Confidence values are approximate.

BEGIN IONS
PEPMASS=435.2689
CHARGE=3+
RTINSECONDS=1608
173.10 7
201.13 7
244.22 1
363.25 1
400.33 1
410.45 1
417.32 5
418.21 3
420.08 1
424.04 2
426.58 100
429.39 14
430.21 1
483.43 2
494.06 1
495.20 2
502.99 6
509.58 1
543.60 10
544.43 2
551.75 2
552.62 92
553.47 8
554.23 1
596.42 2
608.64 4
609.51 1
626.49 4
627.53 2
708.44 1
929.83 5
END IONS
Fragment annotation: 173.10 a2, 201.13 b2, 429.39 precursor-H2O^3, 483.43 y4, 502.99 y9^2, 543.60 y10-H2O^2, 552.62 y10^2, 708.44 b7
Possible identities:
#1 SLVNK[+8.0142]GTLVQTK[+8.0142] (confidence 75%)
Measured neutral mass: 1302.785 Da

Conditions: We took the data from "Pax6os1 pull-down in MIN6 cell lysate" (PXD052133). Origin (species): Mus musculus. Recorded for this sample: strain: MIN6; material: cell lysate; treatment: RNA pull-down; bait: Pax6os1 (heavy) mixed with Slc16a1 3' UTR control (light). Cleavage enzyme: trypsin. Peptides were fragmented with CID and the spectra were recorded on Orbitrap Fusion. Fragments were measured at unit resolution, so match them within 0.5 m/z.